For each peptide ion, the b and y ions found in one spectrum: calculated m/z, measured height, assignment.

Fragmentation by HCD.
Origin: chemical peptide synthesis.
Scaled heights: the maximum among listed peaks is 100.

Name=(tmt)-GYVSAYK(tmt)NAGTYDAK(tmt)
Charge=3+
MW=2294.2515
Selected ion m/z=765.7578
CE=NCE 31
ProductMz | height | annotation
--- | --- | ---
447.313 | 100 | y2
924.980 | 75 | b13^2+
376.276 | 50 | y1
671.382 | 38 | b8^2+
706.901 | 38 | b9^2+
549.323 | 25 | b3
614.361 | 25 | b7^2+
707.393 | 25 | b5
713.409 | 25 | y9^2+
725.403 | 25 | y4
735.411 | 25 | b10^2+
873.975 | 25 | y12^2+
883.472 | 25 | y6
450.255 | 12 | b2
562.340 | 12 | y3
785.935 | 12 | b11^2+
1068.552 | 12 | y8

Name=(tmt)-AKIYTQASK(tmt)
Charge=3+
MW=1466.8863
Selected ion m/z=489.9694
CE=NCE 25
ProductMz | height | annotation
--- | --- | ---
534.345 | 100 | y3
463.308 | 96 | y2
542.386 | 81 | b3
376.276 | 63 | y1
705.450 | 46 | b4
662.403 | 42 | y4
763.451 | 40 | y5
429.302 | 30 | b2
403.752 | 21 | b5^2+
503.300 | 21 | b7^2+
467.782 | 19 | b6^2+
382.229 | 18 | y5^2+
331.705 | 14 | y4^2+
806.497 | 14 | b5
463.761 | 11 | y6^2+
232.158 | 4 | y2^2+
271.697 | 4 | b3^2+
353.228 | 4 | b4^2+

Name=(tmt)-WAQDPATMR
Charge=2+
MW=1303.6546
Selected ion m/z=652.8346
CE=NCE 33
ProductMz | height | annotation
--- | --- | ---
575.297 | 100 | y5
730.372 | 69 | b4
175.119 | 13 | y1
416.250 | 12 | b1
487.287 | 7 | b2
615.345 | 5 | b3
889.420 | 4 | y8
898.462 | 2 | b6
306.159 | 1 | y2
690.324 | 1 | y6
818.383 | 1 | y7
999.510 | 1 | b7
1130.550 | 1 | b8

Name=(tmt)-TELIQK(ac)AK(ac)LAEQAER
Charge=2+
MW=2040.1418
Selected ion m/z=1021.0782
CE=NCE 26
ProductMz | height | annotation
--- | --- | ---
573.345 | 100 | b3
686.429 | 95 | b4
460.260 | 81 | b2
175.119 | 70 | y1
703.337 | 48 | y6
984.593 | 47 | b6
331.218 | 46 | b1
814.487 | 45 | b5
1057.564 | 42 | y9
986.527 | 41 | y8
503.257 | 38 | y4
816.421 | 33 | y7
1355.728 | 33 | y11
1055.630 | 32 | b7
1225.735 | 29 | b8
632.300 | 28 | y5
1227.669 | 28 | y10
375.199 | 17 | y3